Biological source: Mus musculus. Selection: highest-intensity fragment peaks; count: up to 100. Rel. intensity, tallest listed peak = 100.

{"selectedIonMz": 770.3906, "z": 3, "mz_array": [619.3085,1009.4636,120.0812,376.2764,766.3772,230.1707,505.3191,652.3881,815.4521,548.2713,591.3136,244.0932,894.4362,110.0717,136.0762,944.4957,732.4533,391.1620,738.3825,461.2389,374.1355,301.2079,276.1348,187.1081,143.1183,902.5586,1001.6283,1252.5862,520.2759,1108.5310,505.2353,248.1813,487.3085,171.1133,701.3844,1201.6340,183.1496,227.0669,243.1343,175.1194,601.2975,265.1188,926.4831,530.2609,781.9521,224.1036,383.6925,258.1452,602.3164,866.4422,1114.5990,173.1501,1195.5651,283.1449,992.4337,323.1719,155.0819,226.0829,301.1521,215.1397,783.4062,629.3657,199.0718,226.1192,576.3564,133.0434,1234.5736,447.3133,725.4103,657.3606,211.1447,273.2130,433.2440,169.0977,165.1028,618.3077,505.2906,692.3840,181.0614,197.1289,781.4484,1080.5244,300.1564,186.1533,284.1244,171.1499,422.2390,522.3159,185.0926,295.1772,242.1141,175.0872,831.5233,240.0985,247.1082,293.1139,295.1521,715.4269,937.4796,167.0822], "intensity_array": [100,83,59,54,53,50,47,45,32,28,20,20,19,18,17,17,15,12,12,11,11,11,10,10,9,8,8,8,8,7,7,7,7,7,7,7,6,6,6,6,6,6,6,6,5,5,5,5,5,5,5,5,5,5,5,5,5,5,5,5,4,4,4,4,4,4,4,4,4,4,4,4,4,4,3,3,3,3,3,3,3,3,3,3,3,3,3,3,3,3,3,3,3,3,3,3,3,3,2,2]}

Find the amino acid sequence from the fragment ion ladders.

The precursor has m/z 770.3906 and charge 3+, which gives a neutral mass of 2308.150 Da.

y ions: C-terminus first, starting mass water plus a proton (19.018):
y1 376.2764: +357.2586 = K(+229.16)
y2 505.3191: +129.0427 = E
y3 652.3881: +147.0690 = F
y4 815.4521: +163.0640 = Y
y5 944.4957: +129.0436 = E
y7 1114.5990: +170.1033 = possibly A + V, or G + L/I (order not shown)
y8 1201.6340: +87.0350 = S
Beyond the last y ion, up to the whole peptide (MH+): 1107.52 = a gap of unknown composition

Reading from the N-terminal end, the b series starts at a proton (1.007):
b1 301.2079: +300.2006 = A with the terminal +229.16
b2 461.2389: +160.0310 = C(+57.02)
b3 548.2713: +87.0324 = S
b4 619.3085: +71.0372 = A
b5 766.3772: +147.0687 = F
b6 894.4362: +128.0590 = Q
b7 1009.4636: +115.0274 = a gap consistent with D
b8 1108.5310: +99.0674 = V
b9 1195.5651: +87.0341 = S
b10 1252.5862: +57.0211 = G

Across the two ladders, b 1252.5862 to the complement of y 944.4957: 113.08 = L/I

The steps fix [+229.1629]-AC[+57.0215]SAFQ{115.0274}VSGLEYFEK[+229.1629], where a mass stands for residues that they leave open. Each L may be isoleucine.

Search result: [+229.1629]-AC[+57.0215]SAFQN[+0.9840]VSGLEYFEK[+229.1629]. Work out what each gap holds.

115.0274: N[+0.9840], 115.027 by calculation
Its calculated mass is 2308.145 Da, and the precursor gives 2308.150.

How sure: 99%
Peak assignments: 120.08: immonium F | 133.04: immonium C(cam) | 136.08: immonium Y | 143.12: internal GL-28 | 169.10: internal VS-18 | 171.11: internal GL | 187.11: internal VS | 215.14: internal LE-28 | 230.17: cleaved tag | 243.13: internal LE | 244.09: internal QN[+0.9840] | 258.15: internal SGL | 265.12: internal EY-28 | 273.21: a1 | 276.13: internal FQ | 293.11: internal EY | 300.16: internal GLE | 301.21: b1 | 376.28: y1 | 391.16: internal FQN[+0.9840] | 433.24: a2 | 461.24: b2 | 487.31: y2-18 | 505.32: y2 | 520.28: a3 | 530.26: b3-18 | 548.27: b3 | 591.31: a4 | 619.31: b4 | 652.39: y3 | 738.38: a5 | 766.38: b5 | 815.45: y4 | 866.44: a6 | 894.44: b6 | 926.48: y5-18 | 944.50: y5 | 992.43: b7-17 | 1009.46: b7 | 1080.52: a8 | 1108.53: b8 | 1114.60: y7 | 1195.57: b9 | 1201.63: y8 | 1234.57: b10-18 | 1252.59: b10